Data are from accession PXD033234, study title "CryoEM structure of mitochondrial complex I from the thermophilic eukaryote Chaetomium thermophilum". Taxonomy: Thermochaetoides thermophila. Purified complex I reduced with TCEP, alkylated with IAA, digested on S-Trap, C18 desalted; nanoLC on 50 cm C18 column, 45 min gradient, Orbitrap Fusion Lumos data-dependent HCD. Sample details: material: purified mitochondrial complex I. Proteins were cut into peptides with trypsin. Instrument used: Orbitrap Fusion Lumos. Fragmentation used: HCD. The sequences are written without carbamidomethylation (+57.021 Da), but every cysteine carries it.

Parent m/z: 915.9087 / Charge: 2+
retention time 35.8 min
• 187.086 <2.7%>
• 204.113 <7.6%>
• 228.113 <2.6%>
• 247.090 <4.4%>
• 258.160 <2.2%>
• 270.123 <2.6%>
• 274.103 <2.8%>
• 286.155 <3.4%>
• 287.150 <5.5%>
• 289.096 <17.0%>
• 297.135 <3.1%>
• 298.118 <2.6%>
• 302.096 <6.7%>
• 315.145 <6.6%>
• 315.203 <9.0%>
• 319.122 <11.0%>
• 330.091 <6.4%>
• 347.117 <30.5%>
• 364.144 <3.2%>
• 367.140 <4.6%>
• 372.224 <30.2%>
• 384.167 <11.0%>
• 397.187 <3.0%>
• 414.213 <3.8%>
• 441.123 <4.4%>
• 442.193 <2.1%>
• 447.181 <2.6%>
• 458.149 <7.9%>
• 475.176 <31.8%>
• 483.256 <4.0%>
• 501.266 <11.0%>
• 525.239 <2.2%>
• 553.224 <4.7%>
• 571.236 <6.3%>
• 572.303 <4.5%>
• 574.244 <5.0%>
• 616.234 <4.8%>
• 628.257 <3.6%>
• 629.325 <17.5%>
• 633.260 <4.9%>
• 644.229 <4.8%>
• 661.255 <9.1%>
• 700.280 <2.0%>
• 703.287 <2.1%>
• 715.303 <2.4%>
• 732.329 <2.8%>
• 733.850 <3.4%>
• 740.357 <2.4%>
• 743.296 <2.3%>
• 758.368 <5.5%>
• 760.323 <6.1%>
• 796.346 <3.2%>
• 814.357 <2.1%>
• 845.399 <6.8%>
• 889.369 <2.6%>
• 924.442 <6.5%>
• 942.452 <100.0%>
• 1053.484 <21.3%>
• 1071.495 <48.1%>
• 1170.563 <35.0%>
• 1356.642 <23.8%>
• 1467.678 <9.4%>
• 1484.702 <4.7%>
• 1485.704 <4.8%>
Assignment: WCQWVEPSEGAEGPAK
Certainty: 99%
Mods: only the fixed ones; Chemical formula: C81H115N21O26S; Protein's organism: Chaetomium thermophilum; Precursor neutral mass: 1829.803 Da; Residues whose order the peaks leave open: W1-C2, P14-K16
Marked peaks: 258.160 = internal WV-CO; 274.103 = internal SEG; 286.155 = internal WV; 287.150 = internal QW-CO; 289.096 = internal CQ; 315.145 = internal QW; 315.203 = y3; 319.122 = a2; 347.117 = b2; 372.224 = y4; 414.213 = internal QWV; 442.193 = internal PSEGA; 447.181 = a3; 458.149 = b3-NH3; 475.176 = b3; 483.256 = y5-H2O; 501.266 = y5; 571.236 = internal PSEGAE; 572.303 = y6; 574.244 = internal CQWV; 629.325 = y7; 633.260 = a4; 644.229 = b4-NH3; 661.255 = b4; 732.329 = a5; 733.850 = y14-H2O++; 740.357 = y8-H2O; 743.296 = b5-NH3; 758.368 = y8; 760.323 = b5; 814.357 = y15-NH3++; 845.399 = y9; 889.369 = b6; 924.442 = y10-H2O; 942.452 = y10; 1053.484 = y11-H2O; 1071.495 = y11; 1170.563 = y12; 1356.642 = y13; 1467.678 = y14-NH3; 1484.702 = y14; 1485.704 = y14 isotope